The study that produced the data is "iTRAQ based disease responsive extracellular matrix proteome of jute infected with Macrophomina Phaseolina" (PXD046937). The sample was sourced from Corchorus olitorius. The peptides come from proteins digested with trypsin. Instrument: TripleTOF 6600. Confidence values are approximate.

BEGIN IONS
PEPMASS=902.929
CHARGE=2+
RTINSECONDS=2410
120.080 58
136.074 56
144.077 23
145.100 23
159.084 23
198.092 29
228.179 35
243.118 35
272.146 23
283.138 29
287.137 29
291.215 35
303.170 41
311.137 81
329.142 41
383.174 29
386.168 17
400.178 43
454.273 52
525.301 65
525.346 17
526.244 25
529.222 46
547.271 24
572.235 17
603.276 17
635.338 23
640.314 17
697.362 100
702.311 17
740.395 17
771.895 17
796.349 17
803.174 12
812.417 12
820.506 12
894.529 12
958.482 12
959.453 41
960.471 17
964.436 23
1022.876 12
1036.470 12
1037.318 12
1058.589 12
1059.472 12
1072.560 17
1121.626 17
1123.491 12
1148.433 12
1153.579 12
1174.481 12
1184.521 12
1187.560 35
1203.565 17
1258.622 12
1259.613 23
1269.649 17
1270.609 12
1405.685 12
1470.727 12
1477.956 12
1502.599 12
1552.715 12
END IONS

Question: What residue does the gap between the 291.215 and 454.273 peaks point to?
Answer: Spacing 163.058 -> tyrosine (Y), residue mass 163.063.

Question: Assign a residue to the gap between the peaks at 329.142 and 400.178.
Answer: The two peaks differ by 71.036; this matches alanine (A), residue mass 71.037.

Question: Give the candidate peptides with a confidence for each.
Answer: {"(ac)-AGTGAFADIFDGDAYK(itraq4)": "high, 99%"}

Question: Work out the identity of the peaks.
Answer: {"291.215": "y1", "454.273": "y2", "697.362": "y5", "959.453": "y7", "1072.560": "y8", "1187.560": "y9", "1258.622": "y10", "1405.685": "y11", "329.142": "b4", "400.178": "b5", "311.137": "b4-H2O", "120.080": "imm(F)", "136.074": "imm(Y)"}

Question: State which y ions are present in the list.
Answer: y1, y2, y5, y7, y8, y9, y10 and y11.

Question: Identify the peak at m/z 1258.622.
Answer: m/z 1258.622: y10, the last 10 residues (ADIFDGDAYK), charge 1+.

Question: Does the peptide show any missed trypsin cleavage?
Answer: Missed sites: 0.